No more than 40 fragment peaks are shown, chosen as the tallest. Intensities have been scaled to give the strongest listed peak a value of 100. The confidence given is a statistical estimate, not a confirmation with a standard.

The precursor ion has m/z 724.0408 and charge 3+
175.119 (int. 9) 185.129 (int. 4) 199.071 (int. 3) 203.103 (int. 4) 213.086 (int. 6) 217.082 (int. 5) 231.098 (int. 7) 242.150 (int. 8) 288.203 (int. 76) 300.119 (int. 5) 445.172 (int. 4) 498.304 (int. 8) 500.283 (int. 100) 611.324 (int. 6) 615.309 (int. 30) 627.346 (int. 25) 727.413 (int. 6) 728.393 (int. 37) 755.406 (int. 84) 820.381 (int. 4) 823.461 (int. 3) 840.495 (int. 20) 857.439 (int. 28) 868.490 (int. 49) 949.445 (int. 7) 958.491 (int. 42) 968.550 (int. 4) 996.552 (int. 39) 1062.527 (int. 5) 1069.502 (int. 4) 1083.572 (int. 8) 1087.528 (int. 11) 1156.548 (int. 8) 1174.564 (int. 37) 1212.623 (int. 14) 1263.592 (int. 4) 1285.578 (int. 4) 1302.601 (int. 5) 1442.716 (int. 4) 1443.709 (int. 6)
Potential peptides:
1. LREVEQLQSETEIDPDLR (high)
Modifications: none; Precursor error: +4.2 ppm; Share of listed intensity explained: 93%; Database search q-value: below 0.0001; From protein: PH domain-containing protein (SMACR_05397, A0A8S8ZP47); Position in protein: 94-111; Taxon: Sordaria macrospora; Measured neutral mass: 2169.101 Da
Peaks accounted for: 175.119 y(1) +R; 288.203 y(2) +L; 500.283 y(4) +PD; 615.309 y(5) +D; 728.393 y(6) +I; 857.439 y(7) +E; 958.491 y(8) +T; 1087.528 y(9) +E; 1174.564 y(10) +S; 498.304 b(4); 627.346 b(5) +E; 755.406 b(6) +Q; 868.490 b(7) +L; 996.552 b(8) +Q; 1083.572 b(9) +S; 1212.623 b(10) +E; 1442.716 b(12) +TE; 1156.548 y(10)-H2O; 727.413 a(6); 840.495 a(7); 968.550 a(8); 199.071 internal SE-H2O; 203.103 internal ET-CO; 213.086 internal DP; 217.082 internal SE; 231.098 internal ET; 242.150 internal QL; 1443.709 b(12) isotope

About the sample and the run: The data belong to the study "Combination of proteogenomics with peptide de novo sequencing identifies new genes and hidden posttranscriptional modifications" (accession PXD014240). The sample is from Sordaria macrospora. Enzyme: trypsin.